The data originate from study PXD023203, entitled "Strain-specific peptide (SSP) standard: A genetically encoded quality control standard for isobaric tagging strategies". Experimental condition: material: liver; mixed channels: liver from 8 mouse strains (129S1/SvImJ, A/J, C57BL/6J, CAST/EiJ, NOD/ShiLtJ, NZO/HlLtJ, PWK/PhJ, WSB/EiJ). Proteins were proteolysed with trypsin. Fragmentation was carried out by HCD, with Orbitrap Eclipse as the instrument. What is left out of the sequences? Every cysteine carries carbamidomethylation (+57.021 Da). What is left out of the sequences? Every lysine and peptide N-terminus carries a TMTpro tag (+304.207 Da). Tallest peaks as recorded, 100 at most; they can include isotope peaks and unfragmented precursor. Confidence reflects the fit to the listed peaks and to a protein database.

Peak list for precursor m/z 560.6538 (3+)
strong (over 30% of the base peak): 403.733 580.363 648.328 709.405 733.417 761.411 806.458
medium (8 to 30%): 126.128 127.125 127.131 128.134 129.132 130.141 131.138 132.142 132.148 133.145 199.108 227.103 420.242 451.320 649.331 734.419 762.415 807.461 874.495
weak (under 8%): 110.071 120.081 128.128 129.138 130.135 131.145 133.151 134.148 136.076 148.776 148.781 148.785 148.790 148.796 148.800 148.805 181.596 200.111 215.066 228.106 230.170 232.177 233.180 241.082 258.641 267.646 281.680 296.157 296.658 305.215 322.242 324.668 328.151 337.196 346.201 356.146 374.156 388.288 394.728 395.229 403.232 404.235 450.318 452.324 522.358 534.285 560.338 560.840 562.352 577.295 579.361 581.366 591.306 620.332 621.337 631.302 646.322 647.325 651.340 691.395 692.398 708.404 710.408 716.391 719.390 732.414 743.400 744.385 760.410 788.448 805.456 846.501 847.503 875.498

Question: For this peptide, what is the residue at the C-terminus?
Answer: That is lysine (K).

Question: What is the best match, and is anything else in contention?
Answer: DNGGLIPEEK - confident

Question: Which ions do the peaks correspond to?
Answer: 451.32 y(1)+, 580.36 y(2)+, 709.41 y(3)+, 806.46 y(4)+, 403.73 y(4)++, 420.24 b(1)+, 534.29 b(2)+, 591.31 b(3)+, 648.33 b(4)+, 761.41 b(5)+, 874.50 b(6)+, 562.35 y(2)-H2O+, 281.68 y(2)-H2O++, 691.40 y(3)-H2O+, 346.20 y(3)-H2O++, 788.45 y(4)-H2O+, 394.73 y(4)-H2O++, 631.30 b(4)-NH3+, 743.40 b(5)-H2O+, 744.39 b(5)-NH3+, 620.33 a(4)+, 733.42 a(5)+, 846.50 a(6)+, 199.11 int PE-CO, 227.10 int PE, 356.15 int PEE, 305.22 intact tag, 126.13 reporter, 127.13 reporter, 127.13 reporter, 128.13 reporter, 128.13 reporter, 129.13 reporter, 129.14 reporter, 130.14 reporter, 130.14 reporter, 131.14 reporter, 131.15 reporter, 132.14 reporter, 132.15 reporter, 133.15 reporter, 133.15 reporter, 134.15 reporter, 200.11 int PE-CO iso1, 228.11 int PE iso1, 395.23 y(4)-H2O++ iso1, 404.24 y(4)++ iso1, 452.32 y(1)+ iso1, 581.37 y(2)+ iso1, 621.34 a(4)+ iso1, 649.33 b(4)+ iso1, 692.40 y(3)-H2O+ iso1, 710.41 y(3)+ iso1, 734.42 a(5)+ iso1, 762.42 b(5)+ iso1, 807.46 y(4)+ iso1, 847.50 a(6)+ iso1, 875.50 b(6)+ iso1

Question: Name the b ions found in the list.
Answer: b1, b2, b3, b4, b5 and b6.

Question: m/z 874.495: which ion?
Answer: You are looking at b(6)+ at m/z 874.495, which corresponds to the first 6 residues (DNGGLI), charge 1+.

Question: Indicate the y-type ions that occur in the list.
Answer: y1, y2, y3 and y4.